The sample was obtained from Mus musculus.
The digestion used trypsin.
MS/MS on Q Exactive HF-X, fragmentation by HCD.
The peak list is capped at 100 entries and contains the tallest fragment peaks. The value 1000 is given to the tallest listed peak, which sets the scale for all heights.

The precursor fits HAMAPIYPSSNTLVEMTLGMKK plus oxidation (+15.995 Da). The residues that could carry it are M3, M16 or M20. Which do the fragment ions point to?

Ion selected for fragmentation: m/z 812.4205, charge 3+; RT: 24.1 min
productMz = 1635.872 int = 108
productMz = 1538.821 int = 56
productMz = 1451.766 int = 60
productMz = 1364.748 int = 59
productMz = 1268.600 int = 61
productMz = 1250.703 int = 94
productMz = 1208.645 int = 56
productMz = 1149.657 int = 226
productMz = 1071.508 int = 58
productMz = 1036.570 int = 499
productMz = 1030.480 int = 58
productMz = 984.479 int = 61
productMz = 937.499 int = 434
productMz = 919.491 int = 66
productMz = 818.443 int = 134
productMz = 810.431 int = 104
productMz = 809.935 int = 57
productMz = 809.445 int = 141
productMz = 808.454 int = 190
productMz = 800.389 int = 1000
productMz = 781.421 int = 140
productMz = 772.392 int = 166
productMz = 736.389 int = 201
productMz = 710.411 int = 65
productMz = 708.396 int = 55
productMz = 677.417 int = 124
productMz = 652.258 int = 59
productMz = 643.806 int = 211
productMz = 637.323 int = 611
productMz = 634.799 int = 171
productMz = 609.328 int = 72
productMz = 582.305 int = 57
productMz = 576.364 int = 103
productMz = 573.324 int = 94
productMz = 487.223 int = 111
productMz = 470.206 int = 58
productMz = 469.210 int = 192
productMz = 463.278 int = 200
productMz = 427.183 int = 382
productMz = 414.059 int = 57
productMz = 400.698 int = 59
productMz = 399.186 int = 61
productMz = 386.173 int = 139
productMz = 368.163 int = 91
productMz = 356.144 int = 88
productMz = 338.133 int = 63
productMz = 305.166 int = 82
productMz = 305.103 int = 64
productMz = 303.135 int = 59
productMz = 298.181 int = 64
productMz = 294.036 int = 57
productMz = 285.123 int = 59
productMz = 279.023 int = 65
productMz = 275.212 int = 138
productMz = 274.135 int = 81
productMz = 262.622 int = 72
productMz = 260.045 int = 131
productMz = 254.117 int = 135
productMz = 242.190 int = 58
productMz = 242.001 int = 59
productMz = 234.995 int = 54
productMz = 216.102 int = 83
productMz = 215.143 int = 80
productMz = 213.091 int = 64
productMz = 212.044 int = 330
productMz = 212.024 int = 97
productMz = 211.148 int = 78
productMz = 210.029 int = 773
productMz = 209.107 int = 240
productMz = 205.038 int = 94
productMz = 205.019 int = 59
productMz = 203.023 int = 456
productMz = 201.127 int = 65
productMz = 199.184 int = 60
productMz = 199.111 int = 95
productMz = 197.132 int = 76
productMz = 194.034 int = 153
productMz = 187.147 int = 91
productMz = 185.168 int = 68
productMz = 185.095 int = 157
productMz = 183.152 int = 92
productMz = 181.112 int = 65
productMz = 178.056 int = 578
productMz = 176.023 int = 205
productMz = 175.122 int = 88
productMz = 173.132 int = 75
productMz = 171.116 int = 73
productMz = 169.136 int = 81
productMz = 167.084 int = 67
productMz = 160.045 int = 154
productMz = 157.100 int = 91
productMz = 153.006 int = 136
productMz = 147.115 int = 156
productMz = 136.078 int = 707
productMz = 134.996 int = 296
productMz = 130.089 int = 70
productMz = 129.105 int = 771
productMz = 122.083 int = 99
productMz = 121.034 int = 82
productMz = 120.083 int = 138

Checked against b6 at 637.323, b7 at 800.389 and y9 at 1036.570: M3 fits, no fit for M16. b6 at 637.323, b7 at 800.389 and y9 at 1036.570: consistent with M3, not with M20. Answer: M3 (HAM[Oxidation]APIYPSSNTLVEMTLGMKK).

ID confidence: probable, 90%
Peaks accounted for:
129.105  y1-H2O
130.089  y1-NH3
136.078  immonium Y
147.115  y1
157.100  internal-PS-CO
167.084  internal-PS-H2O
171.116  internal-LG
181.112  a2
183.152  internal-PI-CO
185.095  internal-PS
187.147  internal-TL-CO
197.132  internal-TL-H2O
209.107  b2
211.148  internal-PI
215.143  internal-TL
216.102  internal-NT
262.622  b5^2
275.212  y2
285.123  internal-SNT-H2O
303.135  internal-SNT
338.133  b3-H2O
356.144  b3
386.173  internal-PSSN
399.186  a4
400.698  b7^2
427.183  b4
463.278  y4
487.223  internal-PSSNT
573.324  b6-CH4SO
576.364  y5
609.328  a6
634.799  b12-H2O^2
637.323  b6
643.806  b12^2
677.417  y6
736.389  b7-CH4SO
772.392  a7
800.389  b7
808.454  y7
818.443  y15^2
919.491  y8-H2O
937.499  y8
984.479  b9
1036.570  y9
1071.508  b10
1149.657  y10
1250.703  y11
1268.600  b12-H2O
1364.748  y12
1538.821  y14
1635.872  y15